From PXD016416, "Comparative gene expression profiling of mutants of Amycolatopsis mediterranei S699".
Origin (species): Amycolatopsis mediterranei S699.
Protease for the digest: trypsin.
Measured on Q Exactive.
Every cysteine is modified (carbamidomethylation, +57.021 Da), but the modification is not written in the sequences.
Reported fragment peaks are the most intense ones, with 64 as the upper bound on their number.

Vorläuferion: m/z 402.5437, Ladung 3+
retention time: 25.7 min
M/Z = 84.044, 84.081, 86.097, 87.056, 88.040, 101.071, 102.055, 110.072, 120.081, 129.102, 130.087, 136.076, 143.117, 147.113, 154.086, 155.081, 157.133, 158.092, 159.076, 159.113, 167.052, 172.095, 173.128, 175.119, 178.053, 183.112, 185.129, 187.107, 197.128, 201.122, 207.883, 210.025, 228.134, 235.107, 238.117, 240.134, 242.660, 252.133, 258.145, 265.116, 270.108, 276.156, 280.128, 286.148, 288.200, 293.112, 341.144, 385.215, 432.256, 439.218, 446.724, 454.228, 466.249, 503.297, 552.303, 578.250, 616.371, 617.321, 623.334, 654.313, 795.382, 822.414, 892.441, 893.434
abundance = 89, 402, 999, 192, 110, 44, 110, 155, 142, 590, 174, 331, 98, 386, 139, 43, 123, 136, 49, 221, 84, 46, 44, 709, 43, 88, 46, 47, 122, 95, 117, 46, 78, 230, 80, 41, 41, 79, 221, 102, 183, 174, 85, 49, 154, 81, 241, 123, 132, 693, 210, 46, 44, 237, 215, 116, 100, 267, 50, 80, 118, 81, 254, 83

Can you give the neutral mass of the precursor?
1204.609 Da = 3 × (m/z − 1.00728).

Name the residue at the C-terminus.
Lysine, symbol K.

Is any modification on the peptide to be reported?
No reportable modification.

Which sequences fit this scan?
NAKPGDALYEK 99%

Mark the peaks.
84.044 immonium E-H2O
84.081 immonium K-NH3
86.097 immonium L/I
87.056 a(1)
88.040 immonium D
102.055 immonium E
129.102 y(1)-H2O
130.087 y(1)-NH3
136.076 immonium Y
147.113 y(1)
158.092 a(2)
258.145 y(2)-H2O
270.108 int PGD
276.156 y(2)
341.144 int PGDA
439.218 y(3)
446.724 y(8)++
454.228 int PGDAL
552.303 y(4)
623.334 y(5)
654.313 b(7)
795.382 y(7)
892.441 y(8)

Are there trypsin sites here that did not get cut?
Missed cleavages: none.

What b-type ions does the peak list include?
b7.

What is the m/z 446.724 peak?
m/z 446.724 is labelled y(8)++, which refers to the last 8 residues (PGDALYEK), charge 2+.